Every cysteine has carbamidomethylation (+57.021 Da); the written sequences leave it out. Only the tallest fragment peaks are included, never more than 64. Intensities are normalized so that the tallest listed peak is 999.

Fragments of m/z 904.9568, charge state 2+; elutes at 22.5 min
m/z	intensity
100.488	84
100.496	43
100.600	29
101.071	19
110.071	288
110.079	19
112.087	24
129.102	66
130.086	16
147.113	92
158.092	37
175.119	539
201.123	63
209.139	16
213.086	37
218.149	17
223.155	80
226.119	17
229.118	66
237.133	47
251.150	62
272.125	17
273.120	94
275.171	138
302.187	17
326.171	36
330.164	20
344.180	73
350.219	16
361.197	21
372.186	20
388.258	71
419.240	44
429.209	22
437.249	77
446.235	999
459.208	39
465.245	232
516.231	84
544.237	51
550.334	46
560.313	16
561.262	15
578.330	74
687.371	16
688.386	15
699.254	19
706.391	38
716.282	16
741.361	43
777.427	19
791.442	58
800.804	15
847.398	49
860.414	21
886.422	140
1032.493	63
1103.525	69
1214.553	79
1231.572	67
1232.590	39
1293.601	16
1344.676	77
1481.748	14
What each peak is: 101.071 imm. Q; 110.071 imm. H; 129.102 y(1)-H2O; 130.086 y(1)-NH3; 147.113 y(1); 201.123 a(2); 218.149 y(2); 229.118 b(2); 275.171 y(3); 350.219 int. VHI; 388.258 y(4); 437.249 a(4); 465.245 b(4); 550.334 a(5); 560.313 b(5)-H2O; 578.330 b(5); 687.371 y(7); 688.386 b(6)-H2O; 706.391 b(6); 741.361 y(14)²⁺; 777.427 b(7); 847.398 y(8); 1032.493 y(10); 1103.525 y(11); 1214.553 y(12)-NH3; 1231.572 y(12); 1293.601 b(12); 1344.676 y(13); 1481.748 y(14)
ID: EVVHIQAGQCGNQIGAK
Est. probability: 99%
Modifications: only the fixed ones; Chemical formula: C75H125N25O25S; Calculated mass: 1807.8999 Da; Bond coverage: 13 of 16; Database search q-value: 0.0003; Species: Phaeodactylum tricornutum; Precursor neutral mass: 1807.899 Da; Order not fixed by the main ion series: E1-V2, G8-Q9, G11-N12

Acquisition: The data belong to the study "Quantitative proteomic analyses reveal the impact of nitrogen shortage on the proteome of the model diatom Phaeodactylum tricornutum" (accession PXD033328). Sample species: Phaeodactylum tricornutum. Recorded for this sample: strain: Pt1 CCMP2561; material: cells; time: 7 days. Digestion was done with trypsin. The peptide ions were fragmented by HCD; the mass spectrometer was Q Exactive HF.